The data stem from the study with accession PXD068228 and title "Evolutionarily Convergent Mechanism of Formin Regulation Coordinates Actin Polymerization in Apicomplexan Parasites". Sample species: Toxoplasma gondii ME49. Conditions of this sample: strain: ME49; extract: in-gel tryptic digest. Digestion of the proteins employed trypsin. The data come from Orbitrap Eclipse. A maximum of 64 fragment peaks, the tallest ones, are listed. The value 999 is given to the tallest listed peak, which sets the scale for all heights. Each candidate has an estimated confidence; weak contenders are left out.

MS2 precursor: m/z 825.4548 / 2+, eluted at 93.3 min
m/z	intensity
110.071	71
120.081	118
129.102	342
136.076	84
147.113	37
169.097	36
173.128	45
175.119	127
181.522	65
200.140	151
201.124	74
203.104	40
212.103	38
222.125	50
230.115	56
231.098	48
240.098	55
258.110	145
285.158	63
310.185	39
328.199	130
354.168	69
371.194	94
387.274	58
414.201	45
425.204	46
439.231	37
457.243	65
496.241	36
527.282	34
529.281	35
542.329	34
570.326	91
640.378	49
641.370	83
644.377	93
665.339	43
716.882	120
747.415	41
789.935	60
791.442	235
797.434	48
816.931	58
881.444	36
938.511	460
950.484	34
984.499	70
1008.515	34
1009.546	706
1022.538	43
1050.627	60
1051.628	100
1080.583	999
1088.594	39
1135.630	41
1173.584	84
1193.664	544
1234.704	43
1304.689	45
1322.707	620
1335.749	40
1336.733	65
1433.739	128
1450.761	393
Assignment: AKQELAAFFQELVR
Assignment confidence: near certain
PTMs: none | Elemental formula: C76H120N20O21 | Calculated monoisotopic mass: 1648.8937 Da | Explained intensity: 73% | Source protein: LETM1 family protein (TGME49_288400, S8EWP8) | Protein positions: 415-428 | Protein's organism: Toxoplasma gondii | Neutral mass: 1648.895 Da | Order not shown by the fragments: Q10-E11, L12-V13
Labelled peaks: [(1080.58, "y9"), (1009.55, "y8"), (1322.71, "y11"), (1193.66, "y10"), (938.51, "y7"), (1450.76, "y12"), (791.44, "y6"), (200.14, "b2"), (258.11, "internal-QE"), (328.20, "b3"), (1433.74, "y12-NH3"), (175.12, "y1"), (716.88, "y12-H2O^2"), (120.08, "F immonium"), (371.19, "internal-QEL"), (644.38, "y5"), (570.33, "b5"), (641.37, "b6"), (457.24, "b4"), (789.94, "y13^2"), (387.27, "y3"), (816.93, "prec-NH3^2"), (230.12, "internal-QE-CO"), (240.10, "internal-QE-H2O"), (1304.69, "y11-H2O"), (310.19, "b3-H2O"), (439.23, "b4-H2O"), (542.33, "a5")]